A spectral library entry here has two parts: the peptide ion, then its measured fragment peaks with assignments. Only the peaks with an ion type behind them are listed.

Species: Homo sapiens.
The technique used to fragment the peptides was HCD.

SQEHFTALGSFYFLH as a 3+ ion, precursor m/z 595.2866
mz = 110.072 rel = 34 annotation = imm(H)
mz = 120.081 rel = 100 annotation = imm(F)
mz = 136.076 rel = 41 annotation = imm(Y)
mz = 156.078 rel = 62 annotation = y1
mz = 269.162 rel = 25 annotation = y2
mz = 283.145 rel = 19 annotation = int. FY-28
mz = 311.140 rel = 8 annotation = int. FY
mz = 416.229 rel = 22 annotation = y3
mz = 482.201 rel = 8 annotation = b4
mz = 579.295 rel = 35 annotation = y4
mz = 629.267 rel = 15 annotation = b5
mz = 712.313 rel = 14 annotation = b6-18
mz = 726.368 rel = 16 annotation = y5
mz = 730.323 rel = 16 annotation = b6
mz = 783.344 rel = 30 annotation = b7-18
mz = 801.355 rel = 40 annotation = b7
mz = 852.402 rel = 6 annotation = y7-18
mz = 870.412 rel = 27 annotation = y7
mz = 914.439 rel = 7 annotation = b8
mz = 971.464 rel = 6 annotation = b9
mz = 1040.482 rel = 8 annotation = b10-18
How sure: near certain, 99%

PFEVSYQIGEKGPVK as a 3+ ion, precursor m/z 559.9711
mz = 120.082 rel = 39 annotation = imm(F)
mz = 129.103 rel = 45 annotation = y1-18
mz = 130.087 rel = 29 annotation = y1-17
mz = 136.077 rel = 87 annotation = imm(Y)
mz = 147.114 rel = 46 annotation = y1
mz = 217.135 rel = 94 annotation = a2
mz = 245.130 rel = 46 annotation = b2
mz = 249.125 rel = 10 annotation = int. FE-28
mz = 277.120 rel = 30 annotation = int. FE
mz = 374.173 rel = 51 annotation = b3
mz = 382.247 rel = 10 annotation = y4-18
mz = 400.259 rel = 39 annotation = y4
mz = 473.242 rel = 27 annotation = b4
mz = 528.352 rel = 20 annotation = y5
mz = 542.266 rel = 20 annotation = b5-18
mz = 603.330 rel = 20 annotation = y11^2
mz = 603.833 rel = 29 annotation = y11^2 M+1
mz = 652.869 rel = 11 annotation = y12^2
mz = 714.418 rel = 100 annotation = y7
mz = 717.386 rel = 27 annotation = y13^2
mz = 790.930 rel = 33 annotation = y14^2
mz = 827.503 rel = 51 annotation = y8
mz = 1205.662 rel = 20 annotation = y11
How sure: near certain, 99%